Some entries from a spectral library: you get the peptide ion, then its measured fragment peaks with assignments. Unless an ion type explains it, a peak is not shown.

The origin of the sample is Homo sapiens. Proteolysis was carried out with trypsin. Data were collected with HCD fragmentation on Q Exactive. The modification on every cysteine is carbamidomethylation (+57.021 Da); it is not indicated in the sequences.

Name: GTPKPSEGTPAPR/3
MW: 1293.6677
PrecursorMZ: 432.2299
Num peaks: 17
101.108 7 imm(K)
102.056 28 imm(E)
112.087 16 imm(R-NH3)
131.082 37 a2
141.066 7 b2-H2O
158.092 8 y1-NH3
159.077 40 b2
175.119 100 y1
220.634 42 y4 2+
255.145 26 y2-NH3
272.173 40 y2
343.208 19 y3
407.700 7 y8 2+
440.263 79 y4
447.232 14 y9-H2O 2+
560.304 8 y11-NH3 2+
911.452 7 y9
ID confidence: 0.99

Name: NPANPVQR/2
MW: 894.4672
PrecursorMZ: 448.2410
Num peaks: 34
70.066 100 imm(P)
72.081 19 imm(V)
84.045 11 imm(Q-NH3)
87.056 10 a1
101.071 7 imm(Q)
112.087 7 imm(R-NH3)
141.102 12 internal-PA-CO
157.108 5 y1-H2O
158.093 6 y1-NH3
169.097 12 internal-PA
169.134 3 internal-PV-CO
175.119 39 y1
184.108 9 a2
186.088 2 internal-AN
195.077 15 b2-NH3
197.129 2 internal-PV
212.103 24 b2
250.153 13 y4 2+
265.130 8 b3-H2O
266.113 17 b3-NH3
283.140 15 b3
286.151 7 y2-NH3
303.177 8 y2
311.175 2 internal-NPV
325.188 3 internal-PVQ
380.158 2 b4-NH3
391.220 5 y7 2+
402.248 6 y3
482.273 6 y4-NH3
499.299 55 y4
596.316 6 y5-NH3
613.342 34 y5
684.381 16 y6
781.430 2 y7
ID confidence: 0.99

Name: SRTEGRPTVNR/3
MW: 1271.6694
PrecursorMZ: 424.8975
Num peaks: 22
102.055 27 imm(E)
112.087 49 imm(R-NH3)
158.093 20 y1-NH3
175.119 100 y1
227.114 24 b2-NH3
289.163 8 y2
293.670 32 y5 2+
344.180 32 b6 2+
400.231 50 y7 2+
418.896 7 parent-H2O 3+
419.224 18 parent-NH3 3+
443.229 6 b8 2+
446.235 7 a4
464.748 6 y8 2+
474.231 25 b4
489.278 9 y4
506.271 6 y9-H2O 2+
515.277 46 y9 2+
531.247 9 b5
549.792 7 b10 2+
586.333 51 y5
670.327 9 b6-NH3
ID confidence: 0.99

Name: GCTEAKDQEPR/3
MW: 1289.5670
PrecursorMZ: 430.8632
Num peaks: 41
101.071 43 imm(Q)
101.108 1 imm(K)
102.055 12 imm(E)
112.087 2 imm(R-NH3)
133.043 6 imm(C(cam))
157.109 1 y1-H2O
158.093 3 y1-NH3
175.119 33 y1
190.065 13 a2
199.108 4 internal-EP-CO
200.140 18 internal-AK
203.103 29 internal-TE-CO
209.092 1 internal-EP-H2O
213.087 6 internal-TE-H2O
218.059 23 b2
227.104 3 internal-EP
231.098 28 internal-TE
244.095 3 internal-DQ
254.161 4 y2-H2O
255.145 13 y2-NH3
272.172 100 y2
284.127 3 internal-TEA-H2O
302.135 4 internal-TEA
315.168 3 internal-AKD
373.137 1 internal-DQE
378.189 5 y6-NH3 2+
383.205 2 y3-H2O
386.701 13 y6 2+
401.216 6 y3
422.220 20 y7 2+
477.734 17 y8-H2O 2+
486.742 5 y8 2+
501.233 2 internal-KDQE
511.263 2 y4-H2O
512.245 7 y4-NH3
529.274 33 y4
537.269 7 y9 2+
627.271 4 y5-NH3
644.301 47 y5
772.396 13 y6
843.432 24 y7
ID confidence: 0.99

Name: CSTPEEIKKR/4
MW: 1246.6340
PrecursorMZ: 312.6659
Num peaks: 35
102.055 55 imm(E)
112.087 12 imm(R-NH3)
133.043 32 a1
157.108 4 y1-H2O
158.092 4 y1-NH3
175.119 100 y1
199.108 6 internal-TP
207.645 10 y3-NH3 2+
216.158 9 y3 2+
220.075 11 a2
227.103 4 internal-PE
230.060 28 b2-H2O
231.097 4 internal-EE-CO
241.082 6 internal-EE-H2O
242.187 3 internal-IK
248.071 33 b2
257.197 3 internal-KK
259.093 4 internal-EE
272.700 28 y4 2+
286.189 9 y2-NH3
300.514 4 y7 3+
303.214 60 y2
321.123 3 a3
328.216 48 y5-H2O 2+
331.108 53 b3-H2O
337.221 3 y5 2+
349.118 37 b3
392.737 94 y6-H2O 2+
401.742 3 y6 2+
414.281 9 y3-NH3
431.309 58 y3
450.269 4 y7 2+
527.364 3 y4-NH3
544.392 16 y4
673.432 3 y5
ID confidence: 0.99